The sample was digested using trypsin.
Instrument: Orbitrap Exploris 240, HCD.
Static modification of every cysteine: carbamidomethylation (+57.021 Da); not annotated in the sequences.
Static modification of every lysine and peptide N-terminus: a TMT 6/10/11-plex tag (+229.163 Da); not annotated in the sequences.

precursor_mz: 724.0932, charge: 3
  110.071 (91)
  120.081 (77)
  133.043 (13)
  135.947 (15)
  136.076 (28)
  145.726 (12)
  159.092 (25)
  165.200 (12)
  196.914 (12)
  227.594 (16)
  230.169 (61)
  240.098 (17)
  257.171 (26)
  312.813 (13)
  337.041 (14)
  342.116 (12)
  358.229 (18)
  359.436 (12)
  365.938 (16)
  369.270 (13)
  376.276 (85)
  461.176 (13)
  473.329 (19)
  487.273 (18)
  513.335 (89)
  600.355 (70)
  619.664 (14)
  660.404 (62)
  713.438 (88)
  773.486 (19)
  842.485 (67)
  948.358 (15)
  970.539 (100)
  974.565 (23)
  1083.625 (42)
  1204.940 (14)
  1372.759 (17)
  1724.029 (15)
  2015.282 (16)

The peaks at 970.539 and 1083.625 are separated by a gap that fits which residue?
The two peaks differ by 113.086; this matches leucine or isoleucine (L/I), residue mass 113.084.

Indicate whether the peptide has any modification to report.
No.

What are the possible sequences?
QEIIEQLLSNIFHK
Match confidence: 99%

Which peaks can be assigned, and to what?
110.071  immonium H
120.081  immonium F
230.169  whole tag
257.171  y2²⁺
358.229  b1
376.276  y1
487.273  b2
513.335  y2
600.355  b3
660.404  y3
713.438  b4
773.486  y4
842.485  b5
970.539  b6
974.565  y6
1083.625  b7

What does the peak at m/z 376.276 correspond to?
The signal at m/z 376.276 corresponds to y1, namely the last residue (K), charge 1+.